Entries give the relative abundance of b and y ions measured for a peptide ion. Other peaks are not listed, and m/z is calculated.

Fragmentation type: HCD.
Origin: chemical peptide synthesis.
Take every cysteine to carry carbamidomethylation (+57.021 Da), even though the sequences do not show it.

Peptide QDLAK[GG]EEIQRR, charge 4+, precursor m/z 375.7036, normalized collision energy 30
175.119, 11% y1;
230.143, 2% y3²⁺;
244.093, 4% b2;
286.685, 14% y4²⁺;
351.206, 28% y5²⁺;
415.728, 100% y6²⁺;
428.214, 3% b4;
459.279, 1% y3;
536.797, 10% y7²⁺;
572.315, 21% y8²⁺

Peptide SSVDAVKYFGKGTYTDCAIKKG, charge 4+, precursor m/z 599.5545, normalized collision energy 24
175.071, 23% b2;
204.134, 8% y2;
274.140, 2% b3;
332.229, 5% y3;
338.694, 21% y6²⁺;
389.167, 9% b4;
396.208, 3% y7²⁺;
445.313, 5% y4;
460.204, 3% b5;
466.906, 2% y13³⁺;
516.350, 9% y5;
528.263, 7% y9²⁺;
570.284, 7% y15³⁺;
591.811, 4% b11²⁺;
607.298, 21% y11²⁺;
612.982, 11% y16³⁺;
646.005, 16% y17³⁺;
669.684, 23% y18³⁺;
676.381, 11% y6;
699.856, 8% y13²⁺;
708.026, 100% y19³⁺;
741.049, 76% y20³⁺;
770.060, 19% y21³⁺;
773.390, 8% y14²⁺;
774.060, 4% b21³⁺;
791.408, 5% y7;
850.430, 5% b8;
854.922, 4% y15²⁺;
860.415, 19% b16²⁺

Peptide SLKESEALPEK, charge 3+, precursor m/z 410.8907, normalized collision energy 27
147.113, 16% y1;
187.108, 11% y3²⁺;
201.123, 5% b2;
243.650, 3% y4²⁺;
276.155, 12% y2;
337.671, 2% b6²⁺;
373.208, 100% y3;
458.261, 4% b4;
486.292, 15% y4;
515.774, 13% y9²⁺;
557.329, 14% y5;
572.316, 1% y10²⁺;
674.336, 13% b6;
745.373, 28% b7;
773.404, 3% y7;
902.447, 4% y8

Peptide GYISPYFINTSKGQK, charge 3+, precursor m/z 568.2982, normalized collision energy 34
147.113, 14% y1;
221.092, 66% b2;
275.171, 2% y2;
332.193, 26% y3;
334.176, 21% b3;
381.709, 2% y7²⁺;
421.208, 14% b4;
438.251, 8% y8²⁺;
460.288, 17% y4;
511.785, 21% y9²⁺;
547.320, 23% y5;
593.317, 27% y10²⁺;
641.843, 100% y11²⁺;
648.367, 33% y6;
685.359, 60% y12²⁺;
741.901, 2% y13²⁺;
762.410, 96% y7;
875.495, 77% y8;
1022.563, 95% y9;
1185.626, 33% y10;
1282.679, 10% y11

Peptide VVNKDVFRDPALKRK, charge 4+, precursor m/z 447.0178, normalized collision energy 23
199.144, 6% b2;
356.745, 100% y6²⁺;
410.587, 10% y10³⁺;
431.309, 2% y3;
491.628, 2% y12³⁺;
529.642, 36% y13³⁺;
537.291, 59% b9²⁺;
544.393, 2% y4;
556.309, 3% b5;
562.665, 13% y14³⁺;
672.891, 2% y11²⁺

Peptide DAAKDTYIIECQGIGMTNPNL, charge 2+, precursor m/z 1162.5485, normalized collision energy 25
246.145, 4% y2;
343.198, 100% y3;
457.241, 17% y4;
501.230, 5% b5;
558.288, 6% y5;
602.278, 5% b6;
689.329, 3% y6;
746.350, 21% y7;
765.341, 13% b7;
859.434, 5% y8;
878.425, 28% b8;
916.456, 13% y9;
991.509, 33% b9;
1044.514, 6% y10;
1120.552, 15% b10;
1204.545, 8% y11;
1280.583, 3% b11;
1333.588, 7% y12;
1446.672, 4% y13;
1578.747, 3% b14

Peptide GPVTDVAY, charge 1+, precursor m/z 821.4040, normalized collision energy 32
155.081, 88% b2;
182.081, 12% y1;
253.118, 25% y2;
254.150, 83% b3;
352.187, 9% y3;
355.198, 43% b4;
470.225, 100% b5;
569.293, 45% b6;
640.330, 28% b7

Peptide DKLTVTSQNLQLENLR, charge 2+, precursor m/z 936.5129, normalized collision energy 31
175.119, 12% y1;
244.129, 33% b2;
288.203, 7% y2;
357.213, 33% b3;
402.246, 18% y3;
458.261, 25% b4;
531.289, 18% y4;
557.329, 19% b5;
644.373, 22% y5;
658.377, 7% b6;
745.409, 3% b7;
772.431, 24% y6;
873.468, 3% b8;
878.999, 8% y15²⁺;
885.515, 18% y7;
987.511, 2% b9;
999.558, 26% y8;
1100.595, 3% b10;
1127.617, 19% y9;
1214.649, 50% y10;
1228.653, 3% b11;
1315.696, 100% y11;
1341.737, 2% b12;
1414.765, 37% y12;
1515.812, 41% y13;
1628.897, 11% y14